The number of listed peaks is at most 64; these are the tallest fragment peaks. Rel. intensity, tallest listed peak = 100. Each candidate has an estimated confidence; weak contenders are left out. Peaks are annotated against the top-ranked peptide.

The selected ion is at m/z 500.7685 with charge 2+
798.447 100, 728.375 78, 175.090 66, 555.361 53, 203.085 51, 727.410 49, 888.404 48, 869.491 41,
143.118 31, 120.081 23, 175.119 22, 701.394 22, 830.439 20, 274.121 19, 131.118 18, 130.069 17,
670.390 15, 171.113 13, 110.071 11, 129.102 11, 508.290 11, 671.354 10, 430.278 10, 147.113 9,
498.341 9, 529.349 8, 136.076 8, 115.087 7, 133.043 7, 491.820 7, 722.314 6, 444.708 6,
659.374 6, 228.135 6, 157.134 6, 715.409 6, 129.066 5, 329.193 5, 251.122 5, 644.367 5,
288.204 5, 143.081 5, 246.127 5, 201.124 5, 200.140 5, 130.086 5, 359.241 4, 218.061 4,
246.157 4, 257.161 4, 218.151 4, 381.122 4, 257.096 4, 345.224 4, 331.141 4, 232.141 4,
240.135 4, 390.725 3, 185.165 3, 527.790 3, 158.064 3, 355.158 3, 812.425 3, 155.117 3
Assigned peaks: 175.119 y1 +R; 288.204 y2 +L; 498.341 y4 +PL; 555.361 y5 +G; 670.390 y6 +D; 727.410 y7 +G; 798.447 y8 +A; 869.491 y9 +A; 203.085 b2 +MA; 274.121 b3 +A; 331.141 b4 +G; 390.725 y8-H2O++; 175.090 a2; 246.127 a3; 115.087 int AA-CO; 129.066 int AG; 143.081 int AA
Peptide call: MAAGDGPLLR (prob. 0.99)
Modifications: none
Calculated mass: 999.5172 Da
Error: +5.3 ppm
Share of listed intensity explained: 48%
Bond coverage: 8 of 9
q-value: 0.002
Another precursor seems to contribute: GLEGDVAIAR [z=2] - 171.113 b2; 246.157 y2; 359.241 y3; 430.278 y4; 529.349 y5; 701.394 y7; 830.439 y8

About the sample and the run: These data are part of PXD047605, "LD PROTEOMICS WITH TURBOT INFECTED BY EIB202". The origin of the sample is Scophthalmus maximus. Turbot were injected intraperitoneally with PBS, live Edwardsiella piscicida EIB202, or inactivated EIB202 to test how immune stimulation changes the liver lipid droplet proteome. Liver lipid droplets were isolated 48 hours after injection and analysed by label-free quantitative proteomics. The sample: material: liver lipid droplets; time: 48 hours post-injection; treatment: PBS injection (control). Digested with trypsin. Spectra were recorded on Q Exactive HF using HCD fragmentation.